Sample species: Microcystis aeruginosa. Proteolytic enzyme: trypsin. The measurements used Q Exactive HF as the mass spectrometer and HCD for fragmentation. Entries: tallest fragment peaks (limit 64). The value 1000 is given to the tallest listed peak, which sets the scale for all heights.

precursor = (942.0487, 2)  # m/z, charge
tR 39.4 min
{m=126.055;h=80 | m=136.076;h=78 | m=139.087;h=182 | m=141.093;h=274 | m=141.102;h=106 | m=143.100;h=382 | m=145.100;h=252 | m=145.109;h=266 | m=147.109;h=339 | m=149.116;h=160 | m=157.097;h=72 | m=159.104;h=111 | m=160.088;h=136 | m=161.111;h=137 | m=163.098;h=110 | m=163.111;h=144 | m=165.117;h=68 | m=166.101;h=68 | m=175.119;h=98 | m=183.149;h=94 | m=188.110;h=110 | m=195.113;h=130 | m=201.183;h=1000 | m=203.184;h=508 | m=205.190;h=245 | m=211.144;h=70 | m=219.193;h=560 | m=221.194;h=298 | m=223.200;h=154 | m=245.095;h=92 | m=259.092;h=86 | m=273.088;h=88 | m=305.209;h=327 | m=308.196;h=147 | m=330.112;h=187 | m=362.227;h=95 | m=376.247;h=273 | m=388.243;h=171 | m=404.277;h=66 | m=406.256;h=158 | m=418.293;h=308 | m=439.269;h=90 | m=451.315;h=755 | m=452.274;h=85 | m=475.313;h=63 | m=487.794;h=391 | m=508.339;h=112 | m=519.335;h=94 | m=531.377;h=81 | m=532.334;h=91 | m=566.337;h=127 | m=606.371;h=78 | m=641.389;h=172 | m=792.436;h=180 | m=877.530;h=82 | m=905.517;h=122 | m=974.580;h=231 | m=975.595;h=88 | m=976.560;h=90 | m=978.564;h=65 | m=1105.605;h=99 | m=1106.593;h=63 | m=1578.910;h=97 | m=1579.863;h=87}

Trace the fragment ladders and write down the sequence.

The neutral mass is 1882.083 Da for the 2+ precursor at m/z 942.0487.

The y series goes from the C-terminus, and its starting value is water plus a proton (19.018):
y1 451.315: +432.297 = K(+304.21)
y2 566.337: +115.022 = D
y 978.564: +412.227 = an unread stretch
Between the last y ion and the whole peptide (MH+): 904.53 = an unread stretch

The b-ion series, read from the N-terminus, with a start of 1.007 (one proton):
b1 406.256: +405.249 = T with the terminal +304.21
b2 519.335: +113.079 = L/I
b3 606.371: +87.036 = S
b 792.436: +186.065 = a gap that fits W, or A + D, or E + G (order open)
b 905.517: +113.081 = L/I
b 976.560: +71.043 = A
b 1105.605: +129.045 = E

The complement of y 566.337 lies 212.16 from b 1105.605: a gap that fits L/I + V (order open)

These steps get as far as [+304.2054]-TLS(186.065 Da)LAE(212.16 Da)DK[+304.2054], leaving the gaps open. Leu and Ile weigh the same, so both are written L.

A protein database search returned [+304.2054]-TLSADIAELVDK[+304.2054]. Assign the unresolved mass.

186.065 = AD (calculated 186.064)
212.16 = LV (calculated 212.152)
Whole peptide: calculated 1882.087 Da, measured 1882.083.

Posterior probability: 0.99
Marked peaks:
451.315: y1
566.337: y2
978.564: y6
406.256: b1
519.335: b2
606.371: b3
792.436: b5
905.517: b6
976.560: b7
1105.605: b8
305.209: whole tag